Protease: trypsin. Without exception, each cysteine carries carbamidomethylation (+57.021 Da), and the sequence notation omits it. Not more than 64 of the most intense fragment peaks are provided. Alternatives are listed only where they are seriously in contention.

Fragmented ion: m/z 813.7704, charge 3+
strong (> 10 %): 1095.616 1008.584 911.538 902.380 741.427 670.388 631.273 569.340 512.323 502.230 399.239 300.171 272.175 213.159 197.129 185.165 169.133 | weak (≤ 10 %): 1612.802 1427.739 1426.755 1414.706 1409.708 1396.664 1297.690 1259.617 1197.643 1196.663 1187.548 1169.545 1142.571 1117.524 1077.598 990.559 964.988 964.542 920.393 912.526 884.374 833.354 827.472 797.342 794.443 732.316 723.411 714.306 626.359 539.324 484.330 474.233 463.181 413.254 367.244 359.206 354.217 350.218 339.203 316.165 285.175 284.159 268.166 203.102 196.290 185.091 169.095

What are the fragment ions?
203.102 -> y2, 359.206 -> y3, 569.340 -> y5, 285.175 -> y5(2+), 670.388 -> y6, 741.427 -> y7, 911.538 -> y9, 1008.584 -> y10, 1095.616 -> y11, 1196.663 -> y12, 1426.755 -> y14, 1612.802 -> y16, 213.159 -> b2, 399.239 -> b3, 512.323 -> b4, 827.472 -> b7, 185.091 -> y2-H2O, 723.411 -> y7-H2O, 794.443 -> y8-H2O, 1077.598 -> y11-H2O, 185.165 -> a2, 484.330 -> a4, 169.133 -> int. PV-CO, 197.129 -> int. PV, 268.166 -> int. PVA, 272.175 -> int. LW-CO, 284.159 -> int. SPV, 300.171 -> int. LW, 316.165 -> int. PAF, 339.203 -> int. PVAA, 367.244 -> int. PIR, 413.254 -> int. LWL, 463.181 -> int. FGEE, 502.230 -> int. PAFGE, 631.273 -> int. PAFGEE

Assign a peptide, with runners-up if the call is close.
VLWLPAFGEETTSPVAATPIRPS - almost certain, 99%

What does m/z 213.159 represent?
m/z 213.159 is b2: the first 2 residues (VL), charge 1+.

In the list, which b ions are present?
b2, b3, b4 and b7.

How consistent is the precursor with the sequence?
Against the calculated m/z of 813.7688, the error is +2.0 ppm.

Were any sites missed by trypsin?
No.